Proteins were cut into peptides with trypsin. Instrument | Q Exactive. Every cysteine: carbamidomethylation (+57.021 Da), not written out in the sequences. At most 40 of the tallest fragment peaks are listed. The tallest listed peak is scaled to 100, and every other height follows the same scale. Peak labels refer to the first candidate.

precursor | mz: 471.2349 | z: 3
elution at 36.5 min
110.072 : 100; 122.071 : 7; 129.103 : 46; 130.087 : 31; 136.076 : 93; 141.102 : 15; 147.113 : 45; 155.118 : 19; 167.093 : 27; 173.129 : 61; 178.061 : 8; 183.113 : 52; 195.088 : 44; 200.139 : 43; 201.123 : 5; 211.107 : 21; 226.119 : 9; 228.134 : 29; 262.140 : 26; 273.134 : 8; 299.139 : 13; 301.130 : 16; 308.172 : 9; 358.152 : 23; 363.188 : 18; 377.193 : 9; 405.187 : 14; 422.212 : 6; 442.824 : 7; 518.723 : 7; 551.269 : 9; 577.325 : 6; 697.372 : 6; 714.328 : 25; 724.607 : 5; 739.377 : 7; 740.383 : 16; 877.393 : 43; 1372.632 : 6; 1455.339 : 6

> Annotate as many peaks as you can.
y1: 147.11
y2: 262.14
y3: 363.19
y5: 551.27
y6: 714.33
y7: 877.39
b2: 228.13
y1-H2O: 129.10
y1-NH3: 130.09
b2-NH3: 211.11
b7-H2O^2+: 422.21
a2: 200.14
internal GH-CO: 167.09
internal GH: 195.09
internal HY-CO: 273.13
internal HY: 301.13
internal IGH: 308.17
internal GHY: 358.15
immonium H: 110.07
immonium Y: 136.08

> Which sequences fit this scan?
LNIGHYYSTTDK
How sure: 99%